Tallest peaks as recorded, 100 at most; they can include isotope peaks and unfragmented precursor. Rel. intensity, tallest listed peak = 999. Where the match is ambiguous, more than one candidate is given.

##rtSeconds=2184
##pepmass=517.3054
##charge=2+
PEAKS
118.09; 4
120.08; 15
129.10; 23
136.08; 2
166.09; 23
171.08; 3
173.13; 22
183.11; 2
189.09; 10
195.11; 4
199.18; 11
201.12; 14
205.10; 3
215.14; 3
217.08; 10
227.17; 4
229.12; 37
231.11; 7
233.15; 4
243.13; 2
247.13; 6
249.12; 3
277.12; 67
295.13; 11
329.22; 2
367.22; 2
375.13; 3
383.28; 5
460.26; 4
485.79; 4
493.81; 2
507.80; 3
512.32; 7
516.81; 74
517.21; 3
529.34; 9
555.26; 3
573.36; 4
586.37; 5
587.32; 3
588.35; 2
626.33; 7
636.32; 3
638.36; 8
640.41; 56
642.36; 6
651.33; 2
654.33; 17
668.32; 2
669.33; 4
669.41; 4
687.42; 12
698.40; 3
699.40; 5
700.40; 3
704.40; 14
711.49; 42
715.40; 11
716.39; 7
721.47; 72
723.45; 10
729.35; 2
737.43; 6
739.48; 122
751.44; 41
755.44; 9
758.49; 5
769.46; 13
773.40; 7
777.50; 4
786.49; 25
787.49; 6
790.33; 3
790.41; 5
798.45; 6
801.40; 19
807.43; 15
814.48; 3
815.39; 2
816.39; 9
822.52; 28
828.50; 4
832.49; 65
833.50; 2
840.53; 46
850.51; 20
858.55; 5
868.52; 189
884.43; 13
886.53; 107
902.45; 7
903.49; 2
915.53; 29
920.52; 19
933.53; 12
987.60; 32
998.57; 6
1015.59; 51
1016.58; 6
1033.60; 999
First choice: LLREKVEF (99%)
Chemical formula: C48H80N12O13
Share of listed intensity explained: 65%
Cleavages seen: 7 of 7
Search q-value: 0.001
What each peak is: 120.08 -> imm(F), 166.09 -> y1, 199.18 -> a2, 227.17 -> b2, 277.12 -> y2-H2O, 295.13 -> y2, 383.28 -> b3, 512.32 -> b4, 640.41 -> b5, 711.49 -> a6, 721.47 -> b6-H2O, 739.48 -> b6, 790.41 -> y6-NH3, 807.43 -> y6, 840.53 -> a7, 850.51 -> b7-H2O, 868.52 -> b7, 903.49 -> y7-NH3, 920.52 -> y7, 1033.60 -> prec
Likely interfering peptide: SLKMKVVEV (2+, m/z 516.81): 118.09 -> y1, 201.12 -> b2, 247.13 -> y2, 329.22 -> b3, 460.26 -> b4, 573.36 -> y5, 588.35 -> b5, 687.42 -> b6, 704.40 -> y6, 786.49 -> b7, 832.49 -> y7, 915.53 -> b8

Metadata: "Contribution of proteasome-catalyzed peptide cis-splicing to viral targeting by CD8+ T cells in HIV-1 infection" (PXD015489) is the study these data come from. The sample was obtained from Homo sapiens. The sample: strain: C8166; material: T cell line cells; treatment: uninfected; extract: HLA class I-bound peptides (W6/32 immunoprecipitation). Protease digestion: not performed. Data acquired on Orbitrap Fusion Lumos.